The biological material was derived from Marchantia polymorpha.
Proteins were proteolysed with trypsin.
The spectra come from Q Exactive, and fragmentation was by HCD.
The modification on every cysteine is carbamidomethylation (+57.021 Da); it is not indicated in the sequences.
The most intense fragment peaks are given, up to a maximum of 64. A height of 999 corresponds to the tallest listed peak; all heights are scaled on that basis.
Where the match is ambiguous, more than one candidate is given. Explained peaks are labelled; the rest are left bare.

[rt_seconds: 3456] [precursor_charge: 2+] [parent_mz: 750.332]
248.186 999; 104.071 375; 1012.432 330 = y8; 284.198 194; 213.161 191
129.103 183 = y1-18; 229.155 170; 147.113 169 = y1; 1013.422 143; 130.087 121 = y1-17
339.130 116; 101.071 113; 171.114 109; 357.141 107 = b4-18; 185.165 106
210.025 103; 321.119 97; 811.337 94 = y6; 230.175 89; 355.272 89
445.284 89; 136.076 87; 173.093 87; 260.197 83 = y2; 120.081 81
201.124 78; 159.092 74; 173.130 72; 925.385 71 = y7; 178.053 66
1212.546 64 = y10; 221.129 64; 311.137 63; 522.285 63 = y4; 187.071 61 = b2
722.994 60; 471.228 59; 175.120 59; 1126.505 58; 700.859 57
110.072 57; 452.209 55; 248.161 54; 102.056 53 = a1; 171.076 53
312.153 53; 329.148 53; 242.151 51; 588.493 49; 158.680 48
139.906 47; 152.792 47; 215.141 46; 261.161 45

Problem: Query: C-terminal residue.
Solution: K, lysine.

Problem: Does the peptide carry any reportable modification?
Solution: No, none to report.

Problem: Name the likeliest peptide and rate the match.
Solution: EGTSLSNCEMMIK
Confidence: 99%

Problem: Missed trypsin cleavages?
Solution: None.

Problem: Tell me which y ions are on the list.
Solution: y1, y2, y4, y6, y7, y8 and y10.